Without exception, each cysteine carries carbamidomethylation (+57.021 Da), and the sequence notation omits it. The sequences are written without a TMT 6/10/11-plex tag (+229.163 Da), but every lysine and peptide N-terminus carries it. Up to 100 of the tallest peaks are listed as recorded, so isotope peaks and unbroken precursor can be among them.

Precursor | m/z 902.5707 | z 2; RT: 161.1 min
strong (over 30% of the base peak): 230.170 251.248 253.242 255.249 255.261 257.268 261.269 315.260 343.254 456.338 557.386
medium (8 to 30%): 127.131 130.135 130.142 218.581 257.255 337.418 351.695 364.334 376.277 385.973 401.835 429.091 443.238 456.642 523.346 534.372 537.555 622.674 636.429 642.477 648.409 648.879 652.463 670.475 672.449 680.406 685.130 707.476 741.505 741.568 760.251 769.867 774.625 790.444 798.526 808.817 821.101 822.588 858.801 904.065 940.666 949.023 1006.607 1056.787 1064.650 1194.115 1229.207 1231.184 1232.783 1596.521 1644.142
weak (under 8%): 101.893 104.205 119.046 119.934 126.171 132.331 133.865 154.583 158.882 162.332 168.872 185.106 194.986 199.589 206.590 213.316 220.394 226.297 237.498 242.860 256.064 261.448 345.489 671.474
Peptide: IITLAGPTTAIFK (prob. 99%)
Modifications: only the fixed ones
Molecular formula: C80[13C]8H148N16[15N]2O21
Explained intensity: 36%
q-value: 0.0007
Residues whose order the peaks leave open: P7-T9
What each peak is: 230.17: whole tag | 343.25: b1 | 315.26: a1 | 557.39: b3 | 456.34: b2 | 670.48: b4 | 523.35: y2 | 741.51: b5 | 798.53: b6 | 376.28: y1 | 130.14: reporter | 1006.61: y7 | 127.13: reporter | 636.43: y3 | 642.48: a4 | 130.14: reporter | 652.46: b4-18 | 707.48: y4 | 671.47: b4 iso1

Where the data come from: Organism: Cyprinodon variegatus. The digestion used trypsin. The experiment used LTQ Orbitrap Elite as its mass spectrometer.